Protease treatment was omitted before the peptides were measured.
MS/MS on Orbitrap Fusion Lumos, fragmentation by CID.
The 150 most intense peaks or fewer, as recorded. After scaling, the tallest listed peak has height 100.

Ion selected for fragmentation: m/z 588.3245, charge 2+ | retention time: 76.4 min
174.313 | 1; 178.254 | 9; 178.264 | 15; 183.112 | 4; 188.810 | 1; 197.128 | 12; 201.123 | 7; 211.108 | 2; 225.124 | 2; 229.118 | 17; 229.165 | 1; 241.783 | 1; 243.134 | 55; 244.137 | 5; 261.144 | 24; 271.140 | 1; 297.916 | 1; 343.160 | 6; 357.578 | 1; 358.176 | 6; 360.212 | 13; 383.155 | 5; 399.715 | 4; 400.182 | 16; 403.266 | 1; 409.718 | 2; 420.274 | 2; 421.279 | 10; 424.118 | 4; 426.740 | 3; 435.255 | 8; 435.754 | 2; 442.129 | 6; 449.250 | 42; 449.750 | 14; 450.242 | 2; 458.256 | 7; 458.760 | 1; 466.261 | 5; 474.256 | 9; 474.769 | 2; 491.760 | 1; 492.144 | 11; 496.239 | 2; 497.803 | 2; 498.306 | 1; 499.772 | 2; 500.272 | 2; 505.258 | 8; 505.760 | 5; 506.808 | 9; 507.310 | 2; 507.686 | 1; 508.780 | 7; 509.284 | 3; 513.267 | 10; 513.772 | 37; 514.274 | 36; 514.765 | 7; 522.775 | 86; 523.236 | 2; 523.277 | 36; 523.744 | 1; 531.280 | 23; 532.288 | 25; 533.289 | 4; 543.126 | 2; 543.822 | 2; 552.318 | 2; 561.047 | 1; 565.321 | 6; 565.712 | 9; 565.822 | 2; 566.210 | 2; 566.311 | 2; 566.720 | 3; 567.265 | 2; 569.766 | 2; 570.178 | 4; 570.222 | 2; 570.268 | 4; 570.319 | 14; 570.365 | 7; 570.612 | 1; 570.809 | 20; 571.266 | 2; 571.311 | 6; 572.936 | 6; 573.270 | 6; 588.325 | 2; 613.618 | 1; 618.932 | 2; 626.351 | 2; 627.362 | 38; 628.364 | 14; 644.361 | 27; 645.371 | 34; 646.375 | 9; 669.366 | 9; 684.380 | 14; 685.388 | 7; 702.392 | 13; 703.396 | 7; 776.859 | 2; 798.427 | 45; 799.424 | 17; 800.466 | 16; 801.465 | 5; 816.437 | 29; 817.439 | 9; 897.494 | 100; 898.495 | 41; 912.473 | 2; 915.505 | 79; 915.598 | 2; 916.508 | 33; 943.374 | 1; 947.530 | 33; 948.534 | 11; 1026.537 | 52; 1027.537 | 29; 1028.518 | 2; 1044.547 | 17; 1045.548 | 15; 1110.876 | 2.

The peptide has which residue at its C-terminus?
Residue: leucine or isoleucine (L/I).

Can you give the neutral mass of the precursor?
The value is 1174.634 Da, the product of (m/z − 1.00728) and 2.

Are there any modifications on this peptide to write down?
The answer is no.

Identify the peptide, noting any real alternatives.
EVFRIGNVEI
Probability correct: 99%

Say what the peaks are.
- b_8-18, 897.494
- b_9^2+, 522.775
- b_8, 915.505
- y_2-18, 243.134
- b_9-18, 1026.537
- b_7-18, 798.427
- b_8-18^2+, 449.250
- b_8-18 M+1, 898.495
- b_5-18, 627.362
- b_9-18^2+, 513.772
- b_9-18^2+ M+1, 514.274
- b_9^2+ M+1, 523.277
- b_5, 645.371
- y_8, 947.530
- b_8 M+1, 916.508
- b_9-18 M+1, 1027.537
- b_7, 816.437
- y_6, 644.361
- b_4, 532.288
- y_2, 261.144
- y_5, 531.280
- b_9, 1044.547
- b_7-18 M+1, 799.424
- b_2, 229.118
- y_7, 800.466
- internal-GNVE, 400.182
- b_9 M+1, 1045.548
- b_6-18, 684.380
- b_8-18^2+ M+1, 449.750
- b_5-18 M+1, 628.364
- y_3, 360.212
- b_6, 702.392
- y_8 M+1, 948.534
- y_5-18, 513.267
- y_4, 474.256
- b_7 M+1, 817.439
- b_5 M+1, 646.375
- b_6 M+1, 703.396
- b_6-18 M+1, 685.388
- b_8^2+, 458.256
- a_2, 201.123
- internal-NVE, 343.160
- b_3-18, 358.176
- y_7 M+1, 801.465
- y_2-18 M+1, 244.137
- b_7-18^2+, 399.715
- b_4 M+1, 533.289
- y_6-18, 626.351
- b_2-18, 211.108
- prec^2+, 588.325
- b_8^2+ M+1, 458.760
- internal-GNV, 271.140

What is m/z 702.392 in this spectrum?
m/z 702.392 represents b_6, namely the first 6 residues (EVFRIG), charge 1+.

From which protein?
Replication protein A 32 kDa subunit (RPA2, P15927), residues 62 to 71.